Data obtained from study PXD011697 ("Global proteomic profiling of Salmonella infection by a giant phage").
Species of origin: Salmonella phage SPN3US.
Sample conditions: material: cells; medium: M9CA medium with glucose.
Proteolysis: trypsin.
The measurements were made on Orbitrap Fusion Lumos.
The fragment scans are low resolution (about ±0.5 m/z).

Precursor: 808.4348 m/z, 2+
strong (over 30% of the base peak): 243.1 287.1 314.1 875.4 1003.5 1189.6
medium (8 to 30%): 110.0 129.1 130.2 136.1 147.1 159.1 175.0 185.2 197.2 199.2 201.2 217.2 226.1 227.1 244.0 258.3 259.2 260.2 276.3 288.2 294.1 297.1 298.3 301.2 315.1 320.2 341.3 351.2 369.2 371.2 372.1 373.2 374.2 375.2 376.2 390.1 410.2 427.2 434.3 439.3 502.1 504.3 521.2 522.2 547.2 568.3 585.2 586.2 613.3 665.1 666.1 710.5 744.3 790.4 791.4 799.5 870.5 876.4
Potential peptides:
1. NQALWKPLPEYTR (99%)
Molecular formula: C75H114N20O20; Theoretical neutral mass: 1614.8518 Da; Error: +2.0 ppm; Share of listed intensity explained: 46%; Cleavages seen: 9 of 12; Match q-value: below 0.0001; Measured neutral mass: 1614.855 Da; Stretches of unproven order: N1-Q2, P7-L8, Y11-T12
Assigned peaks: y1 (175.0) | y3 (439.3) | y4 (568.3) | y5 (665.1) | y7 (875.4) | y8 (1003.5) | y9 (1189.6) | b2 (243.1) | b3 (314.1) | b4 (427.2) | b5 (613.3) | b2-NH3 (226.1) | b3-NH3 (297.1) | b4-NH3 (410.2) | a5 (585.2) | prec-H2O++ (799.5) | Y immonium (136.1) | W immonium (159.1) | y7 isotope (876.4)